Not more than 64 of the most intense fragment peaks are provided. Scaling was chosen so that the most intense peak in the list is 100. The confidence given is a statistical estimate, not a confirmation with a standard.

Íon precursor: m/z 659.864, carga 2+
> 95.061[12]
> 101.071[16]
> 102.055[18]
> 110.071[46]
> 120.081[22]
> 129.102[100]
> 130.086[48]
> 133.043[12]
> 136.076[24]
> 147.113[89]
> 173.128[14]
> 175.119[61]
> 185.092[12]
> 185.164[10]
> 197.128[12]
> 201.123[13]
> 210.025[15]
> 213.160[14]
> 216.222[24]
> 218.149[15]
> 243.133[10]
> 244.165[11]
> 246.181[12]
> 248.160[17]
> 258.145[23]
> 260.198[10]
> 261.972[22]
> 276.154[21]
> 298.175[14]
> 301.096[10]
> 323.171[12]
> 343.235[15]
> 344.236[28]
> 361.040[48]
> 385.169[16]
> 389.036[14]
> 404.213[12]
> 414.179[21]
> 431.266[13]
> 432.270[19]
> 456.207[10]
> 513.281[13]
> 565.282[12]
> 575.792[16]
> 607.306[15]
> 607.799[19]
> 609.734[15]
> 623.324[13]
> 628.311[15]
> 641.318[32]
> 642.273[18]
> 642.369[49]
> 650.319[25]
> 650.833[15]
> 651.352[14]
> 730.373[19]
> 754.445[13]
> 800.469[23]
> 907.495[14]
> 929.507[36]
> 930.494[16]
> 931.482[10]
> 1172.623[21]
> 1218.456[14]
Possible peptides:
* IRELIESTTEK	0.85
PTMs: none
Backbone bonds with an ion: 4 of 10
Protein match: Protein mono-ADP-ribosyltransferase PARP14 (Parp14, Q2EMV9)
Position in protein: 447-457
Species: Mus musculus
Observed mass: 1317.713 Da
Stretches of unproven order: I1-L4, I5-E6, S7-T9
Explained peaks: y1 at 147.11, y2 at 276.15, y5 at 565.28, y7(2+) at 404.21, b6 at 754.45, b10 at 1172.62, y1-H2O at 129.10, y1-NH3 at 130.09, y2-H2O at 258.15, b9-H2O(2+) at 513.28, parent-NH3(2+) at 651.35, immonium E at 102.06

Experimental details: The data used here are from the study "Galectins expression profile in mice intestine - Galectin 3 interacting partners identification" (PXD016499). Material from Mus musculus was analysed. Sample details: strain: C57BL/6; material: jejunum enterocytes. For digestion, trypsin was used. Precursor fragmentation: HCD.